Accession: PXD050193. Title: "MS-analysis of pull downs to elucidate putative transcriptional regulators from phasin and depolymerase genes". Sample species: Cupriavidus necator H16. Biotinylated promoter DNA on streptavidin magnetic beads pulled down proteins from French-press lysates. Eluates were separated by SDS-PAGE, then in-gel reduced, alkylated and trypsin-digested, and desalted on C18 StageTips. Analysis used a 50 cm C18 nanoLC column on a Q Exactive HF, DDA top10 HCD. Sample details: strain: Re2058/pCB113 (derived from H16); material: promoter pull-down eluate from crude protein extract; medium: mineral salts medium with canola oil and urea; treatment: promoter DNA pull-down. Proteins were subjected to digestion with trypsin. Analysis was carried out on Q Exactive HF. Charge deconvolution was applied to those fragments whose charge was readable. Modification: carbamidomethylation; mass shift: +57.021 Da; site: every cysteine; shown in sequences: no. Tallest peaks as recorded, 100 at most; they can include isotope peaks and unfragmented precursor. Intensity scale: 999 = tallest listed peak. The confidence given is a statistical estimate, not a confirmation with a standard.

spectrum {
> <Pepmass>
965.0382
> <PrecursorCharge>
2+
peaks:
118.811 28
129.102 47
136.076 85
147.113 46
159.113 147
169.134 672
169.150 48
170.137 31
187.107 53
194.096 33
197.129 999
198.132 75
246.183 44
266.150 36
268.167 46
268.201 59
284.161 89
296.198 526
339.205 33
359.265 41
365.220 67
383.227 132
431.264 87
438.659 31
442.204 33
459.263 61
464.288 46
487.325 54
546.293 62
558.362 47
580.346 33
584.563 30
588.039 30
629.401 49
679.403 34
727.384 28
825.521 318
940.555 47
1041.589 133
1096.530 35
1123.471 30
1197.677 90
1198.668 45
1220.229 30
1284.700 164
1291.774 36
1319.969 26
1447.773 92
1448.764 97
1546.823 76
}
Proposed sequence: SVPVVYSGVTDPVAAQLVK
Match confidence: 0.99
Alternatives: -
Precursor mass error: -0.0 ppm | Cleavages seen: 15 of 18 | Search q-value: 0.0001 | Order taken from the database: S1-V2, G8-V9, P12-V13
Fragment ions: y1-H2O (129.102), imm Y (136.076), y1 (147.113), a2 (159.113), b2 (187.107), y2 (246.183), b3-H2O (266.150), internal PVA (268.167), b3 (284.161), internal VPV (296.198), internal PVAA (339.205), y3 (359.265), b4-H2O (365.220), b4 (383.227), internal PVVY (459.263), b5-H2O (464.288), y4 (487.325), internal PVVYS (546.293), y5 (558.362), internal PVAAQL (580.346), y6 (629.401), y8 (825.521), y9 (940.555), y10 (1041.589), y12 (1197.677), y13 (1284.700), y14 (1447.773), y14 13C (1448.764), y15 (1546.823)